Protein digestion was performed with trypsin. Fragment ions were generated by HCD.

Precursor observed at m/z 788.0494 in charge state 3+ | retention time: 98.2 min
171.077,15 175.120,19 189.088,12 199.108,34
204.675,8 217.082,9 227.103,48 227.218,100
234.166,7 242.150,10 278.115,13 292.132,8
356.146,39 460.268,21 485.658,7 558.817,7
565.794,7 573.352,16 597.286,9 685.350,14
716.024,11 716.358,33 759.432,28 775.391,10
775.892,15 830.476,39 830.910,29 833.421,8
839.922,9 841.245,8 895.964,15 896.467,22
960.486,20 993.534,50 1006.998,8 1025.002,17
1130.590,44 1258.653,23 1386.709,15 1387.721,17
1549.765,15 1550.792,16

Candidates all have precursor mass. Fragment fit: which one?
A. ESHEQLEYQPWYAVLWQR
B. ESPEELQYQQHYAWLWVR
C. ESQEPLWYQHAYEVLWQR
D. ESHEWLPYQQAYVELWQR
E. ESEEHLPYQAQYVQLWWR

Answer: B

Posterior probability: 99%
Assignments: {"y1": 175.120, "y3": 460.268, "y4": 573.352, "y5": 759.432, "y6": 830.476, "y7": 993.534, "y8": 1130.590, "y8²⁺": 565.794, "y9": 1258.653, "y10": 1386.709, "y11": 1549.765, "y11²⁺": 775.391, "y13²⁺": 895.964, "y14²⁺": 960.486, "y15²⁺": 1025.002, "y16³⁺": 716.024, "b2": 217.082, "y10-NH3²⁺": 685.350, "y12-NH3²⁺": 830.910, "a2": 189.088, "int PE-CO": 199.108, "int PE": 227.103, "int LQ": 242.150, "int QY": 292.132, "int PEE": 356.146, "int PEELQ": 597.286, "y11²⁺ M+1": 775.892, "y13²⁺ M+1": 896.467, "y10 M+1": 1387.721}